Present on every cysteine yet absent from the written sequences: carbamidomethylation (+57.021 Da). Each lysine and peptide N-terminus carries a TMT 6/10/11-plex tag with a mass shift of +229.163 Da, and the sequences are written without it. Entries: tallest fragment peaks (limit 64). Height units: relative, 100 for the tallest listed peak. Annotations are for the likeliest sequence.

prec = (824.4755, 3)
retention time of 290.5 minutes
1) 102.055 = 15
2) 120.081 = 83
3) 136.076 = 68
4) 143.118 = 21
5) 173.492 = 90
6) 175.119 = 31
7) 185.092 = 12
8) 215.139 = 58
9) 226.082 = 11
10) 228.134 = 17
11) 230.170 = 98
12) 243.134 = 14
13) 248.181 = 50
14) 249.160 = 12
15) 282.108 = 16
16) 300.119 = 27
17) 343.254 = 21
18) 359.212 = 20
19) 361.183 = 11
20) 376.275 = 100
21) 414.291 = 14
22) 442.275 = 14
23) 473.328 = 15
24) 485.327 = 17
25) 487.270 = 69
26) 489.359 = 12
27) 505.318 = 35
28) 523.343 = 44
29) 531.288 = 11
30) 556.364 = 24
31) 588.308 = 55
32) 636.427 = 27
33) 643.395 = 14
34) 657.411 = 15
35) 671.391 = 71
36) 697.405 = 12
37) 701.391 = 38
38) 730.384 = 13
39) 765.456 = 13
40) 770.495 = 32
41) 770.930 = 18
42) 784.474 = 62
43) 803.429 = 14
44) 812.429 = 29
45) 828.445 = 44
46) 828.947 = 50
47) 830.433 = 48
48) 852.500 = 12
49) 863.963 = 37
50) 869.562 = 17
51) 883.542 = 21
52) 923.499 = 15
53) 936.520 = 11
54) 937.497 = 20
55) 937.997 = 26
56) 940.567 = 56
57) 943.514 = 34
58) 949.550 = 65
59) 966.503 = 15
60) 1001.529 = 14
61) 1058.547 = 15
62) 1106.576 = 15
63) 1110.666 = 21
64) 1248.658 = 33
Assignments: 376.275 y1 | 523.343 y2 | 636.427 y3 | 852.500 y5 | 949.550 y6 | 1248.658 y9 | 343.254 b1 | 414.291 b2 | 485.327 b3 | 556.364 b4 | 671.391 b5 | 784.474 b6 | 883.542 b7 | 940.567 b8 | 1110.666 b10 | 643.395 a5 | 228.134 int. GIG | 282.108 int. PSD-18 | 300.119 int. PSD | 102.055 immonium E | 120.081 immonium F | 230.170 whole tag
Candidate sequences:
#1 IAAAN(deam)LVGIGLPSDPSELFK: 99%
Formula: C108[13C]8H189N23[15N]2O33
Precursor mass error: -1.7 ppm
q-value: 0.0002
Neutral mass: 2470.405 Da

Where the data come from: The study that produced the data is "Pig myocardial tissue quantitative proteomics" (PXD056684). Species of origin: Sus scrofa domesticus. Recorded for this sample: strain: Large White; material: myocardial tissue. Proteolytic enzyme: trypsin. For these measurements the instrument was Orbitrap Fusion and fragmentation was done by HCD.